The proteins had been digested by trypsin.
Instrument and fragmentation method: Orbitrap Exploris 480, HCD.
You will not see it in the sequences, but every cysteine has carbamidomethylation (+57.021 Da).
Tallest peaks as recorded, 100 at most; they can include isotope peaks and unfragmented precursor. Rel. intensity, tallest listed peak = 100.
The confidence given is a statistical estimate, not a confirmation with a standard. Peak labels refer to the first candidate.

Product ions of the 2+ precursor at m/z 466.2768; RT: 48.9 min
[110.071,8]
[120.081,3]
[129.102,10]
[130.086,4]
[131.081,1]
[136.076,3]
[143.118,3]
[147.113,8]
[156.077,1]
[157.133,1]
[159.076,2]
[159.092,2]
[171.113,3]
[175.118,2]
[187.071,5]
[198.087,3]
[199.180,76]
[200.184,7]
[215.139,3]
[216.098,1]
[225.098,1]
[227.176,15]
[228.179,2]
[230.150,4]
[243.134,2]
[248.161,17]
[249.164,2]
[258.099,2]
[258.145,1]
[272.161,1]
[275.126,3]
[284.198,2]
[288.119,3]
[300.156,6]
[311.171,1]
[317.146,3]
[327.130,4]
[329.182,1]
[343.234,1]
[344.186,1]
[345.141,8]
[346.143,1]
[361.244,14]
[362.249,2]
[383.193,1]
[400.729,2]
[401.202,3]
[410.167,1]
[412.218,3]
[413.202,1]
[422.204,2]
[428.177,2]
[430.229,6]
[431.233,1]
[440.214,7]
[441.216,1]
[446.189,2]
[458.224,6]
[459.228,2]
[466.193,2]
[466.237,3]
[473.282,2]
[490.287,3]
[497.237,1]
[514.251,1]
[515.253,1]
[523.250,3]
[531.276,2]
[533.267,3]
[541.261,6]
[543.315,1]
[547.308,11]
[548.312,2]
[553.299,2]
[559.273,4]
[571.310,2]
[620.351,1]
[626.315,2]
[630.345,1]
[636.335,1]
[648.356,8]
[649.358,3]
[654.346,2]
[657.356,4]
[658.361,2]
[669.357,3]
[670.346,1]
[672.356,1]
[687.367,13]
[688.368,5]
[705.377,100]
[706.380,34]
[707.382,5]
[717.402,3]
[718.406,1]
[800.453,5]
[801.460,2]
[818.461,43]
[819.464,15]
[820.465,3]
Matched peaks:
mz,ion
147.113,y1
248.161,y2
361.244,y3
490.287,y4
547.308,y5
648.356,y6
705.377,y7
818.461,y8
227.176,b2
284.198,b3
571.310,b6
129.102,y1-18
130.086,y1-17
230.150,y2-18
343.234,y3-18
630.345,y6-18
687.367,y7-18
344.186,y7-18^2+
800.453,y8-18
400.729,y8-18^2+
553.299,b6-18
199.180,a2
543.315,a6
131.081,internal GT-28
143.118,internal LG-28
159.076,internal GT
171.113,internal LG
187.071,internal GE
198.087,internal GTG-18
215.139,internal LT
216.098,internal GTG
243.134,internal EL
272.161,internal LGT
288.119,internal TGE
300.156,internal GEL
329.182,internal LGTG
345.141,internal GTGE
401.202,internal TGEL
200.184,a2 iso1
228.179,b2 iso1
249.164,y2 iso1
346.143,internal GTGE iso1
362.249,y3 iso1
548.312,y5 iso1
649.358,y6 iso1
688.368,y7-18 iso1
706.380,y7 iso1
707.382,y7 iso2
801.460,y8-18 iso1
819.464,y8 iso1
820.465,y8 iso2
Ranked matches:
- ILGTGELTK [99%]
PTMs: none
Elemental formula: C41H74N10O14
Mass error: +0.5 ppm
Bonds covered: 8 of 8
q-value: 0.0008
Measured neutral mass: 930.539 Da